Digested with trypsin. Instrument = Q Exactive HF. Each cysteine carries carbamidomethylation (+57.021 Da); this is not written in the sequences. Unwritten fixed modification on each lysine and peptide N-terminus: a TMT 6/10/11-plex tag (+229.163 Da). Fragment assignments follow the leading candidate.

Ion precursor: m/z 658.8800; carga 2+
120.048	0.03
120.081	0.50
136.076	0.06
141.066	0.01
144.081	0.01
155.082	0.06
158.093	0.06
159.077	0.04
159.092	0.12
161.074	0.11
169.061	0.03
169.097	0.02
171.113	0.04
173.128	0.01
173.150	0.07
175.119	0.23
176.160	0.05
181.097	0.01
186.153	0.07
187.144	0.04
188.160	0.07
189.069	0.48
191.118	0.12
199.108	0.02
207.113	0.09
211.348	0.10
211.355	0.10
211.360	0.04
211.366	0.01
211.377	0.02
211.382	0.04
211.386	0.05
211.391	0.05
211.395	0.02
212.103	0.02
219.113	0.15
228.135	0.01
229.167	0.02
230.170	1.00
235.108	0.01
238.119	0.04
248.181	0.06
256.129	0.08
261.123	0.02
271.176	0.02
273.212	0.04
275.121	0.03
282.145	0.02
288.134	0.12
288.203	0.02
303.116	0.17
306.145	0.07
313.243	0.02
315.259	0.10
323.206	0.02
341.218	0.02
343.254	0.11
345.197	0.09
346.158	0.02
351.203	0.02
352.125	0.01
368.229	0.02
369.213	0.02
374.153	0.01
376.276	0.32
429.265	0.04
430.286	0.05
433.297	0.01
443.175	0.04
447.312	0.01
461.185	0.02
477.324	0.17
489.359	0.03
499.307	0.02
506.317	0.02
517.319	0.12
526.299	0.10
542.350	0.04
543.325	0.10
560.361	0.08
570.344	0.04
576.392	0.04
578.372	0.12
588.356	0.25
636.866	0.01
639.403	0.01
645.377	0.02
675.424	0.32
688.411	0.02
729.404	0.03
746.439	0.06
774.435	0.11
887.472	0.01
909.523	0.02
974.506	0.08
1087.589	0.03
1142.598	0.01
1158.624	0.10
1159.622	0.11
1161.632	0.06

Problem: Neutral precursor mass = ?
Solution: The calculation (m/z − 1.00728) × 2 returns 1315.745 Da.

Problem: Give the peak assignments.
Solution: y1 (175.119); y2 (288.203); y5 (543.325); y6 (729.404); y8 (887.472); y9 (974.506); b1 (343.254); b2 (430.286); b3 (517.319); b4 (588.356); b5 (774.435); y1-NH3 (158.093); y2-NH3 (271.176); y5-NH3 (526.299); b3-H2O (499.307); b4-H2O (570.344); a1 (315.259); a4 (560.361); a5 (746.439); internal PGT-H2O (238.119); internal PGT (256.129); internal PGTL (369.213); immonium W (159.092); cleaved tag (230.170)

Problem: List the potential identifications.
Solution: LSSAWPGTLR
Match probability: 0.99

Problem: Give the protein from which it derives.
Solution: Heat shock protein beta-8 (Hspb8, Q9JK92), residues 56 to 65.

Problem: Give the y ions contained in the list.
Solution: y1, y2, y5, y6, y8 and y9.